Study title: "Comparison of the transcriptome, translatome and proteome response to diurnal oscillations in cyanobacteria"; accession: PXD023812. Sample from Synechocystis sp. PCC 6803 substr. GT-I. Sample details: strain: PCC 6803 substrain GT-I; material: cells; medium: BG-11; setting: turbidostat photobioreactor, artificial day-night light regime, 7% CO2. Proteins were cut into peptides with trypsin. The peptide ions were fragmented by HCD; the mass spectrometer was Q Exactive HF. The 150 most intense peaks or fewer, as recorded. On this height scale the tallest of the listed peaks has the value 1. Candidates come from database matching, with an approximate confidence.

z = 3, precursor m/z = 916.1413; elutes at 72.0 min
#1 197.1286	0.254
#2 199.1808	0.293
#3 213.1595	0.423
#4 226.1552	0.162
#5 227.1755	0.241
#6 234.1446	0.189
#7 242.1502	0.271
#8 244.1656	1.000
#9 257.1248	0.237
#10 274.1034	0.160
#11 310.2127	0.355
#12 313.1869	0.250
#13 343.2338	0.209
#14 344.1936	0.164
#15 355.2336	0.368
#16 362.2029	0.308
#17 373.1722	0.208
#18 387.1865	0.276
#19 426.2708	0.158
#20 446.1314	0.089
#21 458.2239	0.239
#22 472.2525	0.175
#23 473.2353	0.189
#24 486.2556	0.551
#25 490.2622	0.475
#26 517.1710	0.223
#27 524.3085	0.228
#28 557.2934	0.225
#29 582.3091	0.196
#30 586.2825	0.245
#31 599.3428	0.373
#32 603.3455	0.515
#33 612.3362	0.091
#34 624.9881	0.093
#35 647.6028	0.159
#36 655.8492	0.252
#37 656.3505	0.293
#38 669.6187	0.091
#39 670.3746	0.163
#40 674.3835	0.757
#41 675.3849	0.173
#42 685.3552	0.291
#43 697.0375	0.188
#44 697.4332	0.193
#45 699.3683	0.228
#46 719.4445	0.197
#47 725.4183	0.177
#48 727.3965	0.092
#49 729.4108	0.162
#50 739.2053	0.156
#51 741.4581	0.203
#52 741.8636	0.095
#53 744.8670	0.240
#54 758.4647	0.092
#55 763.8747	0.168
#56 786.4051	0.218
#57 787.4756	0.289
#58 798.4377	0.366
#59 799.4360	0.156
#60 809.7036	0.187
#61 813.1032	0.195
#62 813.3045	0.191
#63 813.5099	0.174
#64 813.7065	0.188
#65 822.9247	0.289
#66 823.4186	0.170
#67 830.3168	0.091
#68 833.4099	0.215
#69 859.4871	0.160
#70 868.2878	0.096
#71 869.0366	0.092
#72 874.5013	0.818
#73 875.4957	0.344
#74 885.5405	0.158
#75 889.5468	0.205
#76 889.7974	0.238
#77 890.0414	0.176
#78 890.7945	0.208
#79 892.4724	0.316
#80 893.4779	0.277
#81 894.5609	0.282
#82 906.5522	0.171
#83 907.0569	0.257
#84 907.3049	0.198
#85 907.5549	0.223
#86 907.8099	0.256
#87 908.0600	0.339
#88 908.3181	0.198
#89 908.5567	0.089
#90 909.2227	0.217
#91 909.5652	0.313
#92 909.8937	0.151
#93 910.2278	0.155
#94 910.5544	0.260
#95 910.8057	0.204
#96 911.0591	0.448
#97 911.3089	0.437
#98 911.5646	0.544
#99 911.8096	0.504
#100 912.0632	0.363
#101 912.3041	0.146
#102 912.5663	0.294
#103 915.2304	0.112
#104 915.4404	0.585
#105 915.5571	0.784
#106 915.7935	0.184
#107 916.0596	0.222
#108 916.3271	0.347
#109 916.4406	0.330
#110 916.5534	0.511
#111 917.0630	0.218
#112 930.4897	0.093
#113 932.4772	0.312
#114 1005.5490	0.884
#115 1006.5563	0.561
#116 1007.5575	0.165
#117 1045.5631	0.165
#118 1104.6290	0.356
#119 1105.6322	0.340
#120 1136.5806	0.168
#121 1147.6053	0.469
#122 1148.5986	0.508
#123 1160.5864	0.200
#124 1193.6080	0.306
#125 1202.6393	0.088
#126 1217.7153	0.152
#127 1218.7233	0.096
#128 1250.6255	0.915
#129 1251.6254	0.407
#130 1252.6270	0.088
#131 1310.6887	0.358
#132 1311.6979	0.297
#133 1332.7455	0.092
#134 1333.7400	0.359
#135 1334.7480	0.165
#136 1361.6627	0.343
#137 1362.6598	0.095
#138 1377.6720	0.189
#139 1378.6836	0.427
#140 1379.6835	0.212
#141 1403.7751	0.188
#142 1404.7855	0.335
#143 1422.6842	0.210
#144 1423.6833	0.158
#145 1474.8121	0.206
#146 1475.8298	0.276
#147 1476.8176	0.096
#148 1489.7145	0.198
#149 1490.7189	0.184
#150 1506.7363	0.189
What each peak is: 234.1446 y2; 362.2029 y3; 490.2622 y4; 603.3455 y5; 674.3835 y6; 787.4756 y7; 874.5013 y8; 1005.5490 y9; 1136.5806 y10; 1193.6080 y11; 1250.6255 y12; 1378.6836 y13; 1506.7363 y14; 213.1595 b2; 486.2556 b5; 599.3428 b6; 670.3746 b7; 727.3965 b8; 798.4377 b9; 344.1936 y3-H2O; 472.2525 y4-H2O; 473.2353 y4-NH3; 1361.6627 y13-NH3; 1489.7145 y14-NH3; 744.8670 y14-H2O 2+; 242.1502 internal-IAG; 274.1034 internal-SDA; 313.1869 internal-ALQ; 387.1865 internal-ISDA; 458.2239 internal-SEIQ; 675.3849 y6 iso1; 799.4360 b9 iso1; 1006.5563 y9 iso1; 1007.5575 y9 iso2; 1251.6254 y12 iso1; 1252.6270 y12 iso2; 1362.6598 y13-NH3 iso1; 1379.6835 y13 iso1; 1490.7189 y14-NH3 iso1
Ranking:
* VISDAIAGAISEIQQGGMMSLALQQSK, confident, 99%
Calculated monoisotopic mass: 2745.4041 Da
Precursor mass error: -0.7 ppm
Explained intensity: 32%
Backbone bonds with an ion: 19 of 26
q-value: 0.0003
Source protein: Pilin biogenesis protein (pilC, P74465)
Species: Synechocystis sp.
Stretches of unproven order: V1-I2, S3-A5, I10-I13, S26-K27
Probably mixed in: LLQAADLVLYADSLVPK, 2+, precursor 915.02. Ions: 227.1755 b2; 244.1656 y2; 343.2338 y3; 355.2336 b3; 426.2708 b4; 612.3362 b6; 725.4183 b7; 729.4108 y7; 892.4724 y8; 1104.6290 y10; 1217.7153 y11; 1332.7455 y12; 1403.7751 y13; 1474.8121 y14